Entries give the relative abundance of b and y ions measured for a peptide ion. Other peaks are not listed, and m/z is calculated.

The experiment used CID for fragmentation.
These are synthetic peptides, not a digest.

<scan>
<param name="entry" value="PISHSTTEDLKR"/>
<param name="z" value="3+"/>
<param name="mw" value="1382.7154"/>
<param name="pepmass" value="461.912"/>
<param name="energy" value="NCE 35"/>
<m_z>175.119 208.653 211.144 218.121 261.637 266.166 298.176 303.214 312.161 330.687 362.685 381.211 416.298 427.206 431.735 435.235 475.251 484.720 522.267 531.325 541.262 543.781 587.297 605.309 623.315 643.839 660.367 761.415 853.405 862.463 949.495 968.432 1081.516</m_z>
<abundance>50 120 110 20 30 40 40 130 30 30 20 90 100 80 80 110 120 80 30 160 20 110 1000 50 20 300 80 80 20 50 90 50 10</abundance>
<annotation>"y1+" "y3++" "b2+" "b4++" "b5++" "y4++" "b3+" "y2+" "b6++" "y5++" "b7++" "y6++" "y3+" "b8++" "y7++" "b4+" "y8++" "b9++" "b5+" "y4+" "b10++" "y9++" "y10++" "b11++" "b6+" "y11++" "y5+" "y6+" "b8+" "y7+" "y8+" "b9+" "b10+"</annotation>
</scan>

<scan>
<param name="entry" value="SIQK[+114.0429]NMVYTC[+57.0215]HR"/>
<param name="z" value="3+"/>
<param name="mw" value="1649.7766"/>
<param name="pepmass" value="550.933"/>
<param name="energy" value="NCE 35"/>
<m_z>175.119 201.123 236.608 286.164 287.132 312.178 329.182 368.663 408.705 418.198 458.239 472.209 483.718 539.771 540.739 571.320 573.256 590.295 661.808 670.310 685.363 725.838 736.320 738.840 782.380 816.403 835.388 915.472 966.428 1080.471</m_z>
<abundance>30 140 10 20 50 50 50 300 40 90 140 210 60 60 280 60 340 50 430 40 70 1000 820 50 10 500 100 180 10 10</abundance>
<annotation>"y1+" "b2+" "y3++" "b4++" "y4++" "y2+" "b3+" "y5++" "b6++" "y6++" "b7++" "y3+" "y7++" "b8++" "y8++" "b4+" "y4+" "b9++" "y9++" "b10++" "b5+" "y10++" "y5+" "b11++" "y11++" "b6+" "y6+" "b7+" "y7+" "y8+"</annotation>
</scan>

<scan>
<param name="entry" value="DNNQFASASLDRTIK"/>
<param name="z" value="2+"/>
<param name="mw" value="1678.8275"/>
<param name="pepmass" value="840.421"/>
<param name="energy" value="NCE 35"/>
<m_z>344.120 361.245 472.179 517.346 604.835 619.247 632.373 660.302 668.865 690.284 710.826 725.886 745.457 767.368 777.316 782.908 832.489 848.353 903.526 935.385 990.558 1048.469 1061.595 1163.496 1208.663 1319.597 1336.722 1420.645 1533.729</m_z>
<abundance>20 30 50 260 20 60 70 60 40 30 20 120 80 30 20 1000 110 20 150 10 340 10 360 40 220 40 30 40 110</abundance>
<annotation>"b3+" "y3+" "b4+" "y4+" "y11++" "b5+" "y5+" "b12++" "y12++" "b6+" "b13++" "y13++" "y6+" "b14++" "b7+" "y14++" "y7+" "b8+" "y8+" "b9+" "y9+" "b10+" "y10+" "b11+" "y11+" "b12+" "y12+" "b13+" "b14+"</annotation>
</scan>